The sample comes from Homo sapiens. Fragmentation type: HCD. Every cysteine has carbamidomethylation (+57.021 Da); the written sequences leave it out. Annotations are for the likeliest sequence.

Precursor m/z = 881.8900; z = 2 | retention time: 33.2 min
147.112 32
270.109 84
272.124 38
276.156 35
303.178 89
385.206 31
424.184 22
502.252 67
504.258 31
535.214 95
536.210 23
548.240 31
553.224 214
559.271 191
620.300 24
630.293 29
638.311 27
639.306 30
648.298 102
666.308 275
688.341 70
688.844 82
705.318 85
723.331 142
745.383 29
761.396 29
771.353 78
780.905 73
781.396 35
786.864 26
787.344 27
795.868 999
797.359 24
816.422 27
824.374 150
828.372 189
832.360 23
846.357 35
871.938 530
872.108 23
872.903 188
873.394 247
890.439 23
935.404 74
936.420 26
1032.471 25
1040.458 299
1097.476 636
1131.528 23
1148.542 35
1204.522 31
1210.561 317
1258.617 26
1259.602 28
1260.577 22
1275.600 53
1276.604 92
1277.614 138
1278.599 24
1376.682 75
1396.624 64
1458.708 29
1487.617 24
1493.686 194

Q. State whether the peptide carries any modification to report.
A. None to report.

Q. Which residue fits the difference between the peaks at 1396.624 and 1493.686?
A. Difference 97.062, in line with proline (P) (residue mass 97.053).

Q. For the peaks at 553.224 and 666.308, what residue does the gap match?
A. Taking the difference yields 113.084, in agreement with leucine or isoleucine (L/I), residue mass 113.084.

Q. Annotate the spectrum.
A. y1 = 147.112, y2 = 276.156, y4 = 502.252, y5 = 559.271, y7 = 771.353, y8 = 828.372, y10 = 1040.458, y11 = 1097.476, y12 = 1210.561, y14 = 1396.624, y15 = 1493.686, y16 2+ = 795.868, y17 2+ = 824.374, b3 = 270.109, b5 = 424.184, b6 = 553.224, b7 = 666.308, b8 = 723.331, b10 = 935.404, b13 = 1204.522, b16 = 1487.617, y16-H2O 2+ = 786.864, y16-NH3 2+ = 787.344, b6-H2O = 535.214, b7-H2O = 648.298, b8-H2O = 705.318, a7 = 638.311

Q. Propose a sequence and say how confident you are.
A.
1. DGPPGELGPDGPDGPEEK (99%)

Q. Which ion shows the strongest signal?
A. m/z 795.868: y16 2+, the last 16 residues (PPGELGPDGPDGPEEK), charge 2+.

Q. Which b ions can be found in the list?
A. b3, b5, b6, b7, b8, b10, b13 and b16.

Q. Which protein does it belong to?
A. U1 small nuclear ribonucleoprotein 70 kDa (SNRNP70, P08621), residues 329 to 346.